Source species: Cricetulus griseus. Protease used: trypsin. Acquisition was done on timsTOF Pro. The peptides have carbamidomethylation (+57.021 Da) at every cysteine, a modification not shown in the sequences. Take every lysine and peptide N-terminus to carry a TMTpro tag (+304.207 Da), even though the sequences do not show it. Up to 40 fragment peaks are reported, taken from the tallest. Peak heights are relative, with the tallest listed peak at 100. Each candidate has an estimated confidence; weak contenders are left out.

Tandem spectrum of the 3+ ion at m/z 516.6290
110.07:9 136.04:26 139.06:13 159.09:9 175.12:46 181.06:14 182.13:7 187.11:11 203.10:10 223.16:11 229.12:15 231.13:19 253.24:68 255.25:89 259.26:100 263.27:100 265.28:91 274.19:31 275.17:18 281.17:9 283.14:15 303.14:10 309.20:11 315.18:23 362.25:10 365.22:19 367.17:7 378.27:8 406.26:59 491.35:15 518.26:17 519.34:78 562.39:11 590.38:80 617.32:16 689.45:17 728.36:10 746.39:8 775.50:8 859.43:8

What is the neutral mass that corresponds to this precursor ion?
First m/z − 1.00728, then × 3: 1546.865 Da.

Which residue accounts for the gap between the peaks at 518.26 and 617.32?
Between the peaks lies a gap of 99.06, matching valine (V), for which the residue mass is 99.07.

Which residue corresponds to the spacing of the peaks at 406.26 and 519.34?
The residue mass of leucine or isoleucine (L/I) is 113.08, which matches the gap of 113.08.

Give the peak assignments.
y1 = 175.12; y2 = 274.19; y4 = 518.26; y5 = 617.32; y7 = 859.43; b1 = 406.26; b2 = 519.34; b3 = 590.38; b4 = 689.45; y6-NH3 = 728.36; a1 = 378.27; a2 = 491.35; a3 = 562.39

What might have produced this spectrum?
{"TIAVNQVEDVR": "confident"}